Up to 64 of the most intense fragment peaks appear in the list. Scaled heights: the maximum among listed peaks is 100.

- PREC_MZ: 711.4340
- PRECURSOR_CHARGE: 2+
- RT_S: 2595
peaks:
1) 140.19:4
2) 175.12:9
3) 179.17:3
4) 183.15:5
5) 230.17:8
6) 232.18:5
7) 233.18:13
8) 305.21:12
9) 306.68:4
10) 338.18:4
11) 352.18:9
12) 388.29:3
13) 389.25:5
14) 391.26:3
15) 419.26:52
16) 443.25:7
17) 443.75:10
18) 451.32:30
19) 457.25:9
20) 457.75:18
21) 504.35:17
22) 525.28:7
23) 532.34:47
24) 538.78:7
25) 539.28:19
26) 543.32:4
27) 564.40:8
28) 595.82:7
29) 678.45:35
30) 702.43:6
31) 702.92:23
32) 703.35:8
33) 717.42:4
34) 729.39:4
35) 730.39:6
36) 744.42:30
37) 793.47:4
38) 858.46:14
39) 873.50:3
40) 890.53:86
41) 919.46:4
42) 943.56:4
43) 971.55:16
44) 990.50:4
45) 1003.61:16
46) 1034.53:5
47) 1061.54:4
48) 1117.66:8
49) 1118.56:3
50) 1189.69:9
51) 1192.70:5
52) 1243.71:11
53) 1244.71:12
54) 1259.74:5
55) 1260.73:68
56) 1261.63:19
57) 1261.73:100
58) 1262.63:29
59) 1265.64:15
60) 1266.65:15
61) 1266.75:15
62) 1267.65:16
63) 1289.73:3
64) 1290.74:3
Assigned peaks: 451.32 is y1 | 564.40 is y2 | 678.45 is y3 | 793.47 is y4 | 890.53 is y5 | 1003.61 is y6 | 419.26 is b1 | 532.34 is b2 | 744.42 is b4 | 858.46 is b5 | 971.55 is b6 | 873.50 is y5-NH3 | 391.26 is a1 | 504.35 is a2 | 943.56 is a6 | 702.43 is prec-H2O^2 | 702.92 is prec-NH3^2 | 305.21 is whole tag
Top candidate: (tmtpro)-NLPDNLK(tmtpro) (0.99)
Modifications: a TMTpro tag on the N-terminus and a TMTpro tag on K7
Calculated mass: 1420.8535 Da
Share of listed intensity explained: 43%
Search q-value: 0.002
Source protein: Cytoplasmic dynein 1 heavy chain 1 (Dync1h1, Q9JHU4)
Location: 2025-2031
Species: Mus musculus
Peptide ends: one end was not made by the enzyme

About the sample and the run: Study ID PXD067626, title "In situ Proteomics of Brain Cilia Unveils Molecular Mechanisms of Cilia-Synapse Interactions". The sample was prepared from Mus musculus. Sample details: extract: streptavidin-enriched biotinylated proteins; fraction: fraction 6. The proteins were cleaved with trypsin. Peptide fragmentation: HCD.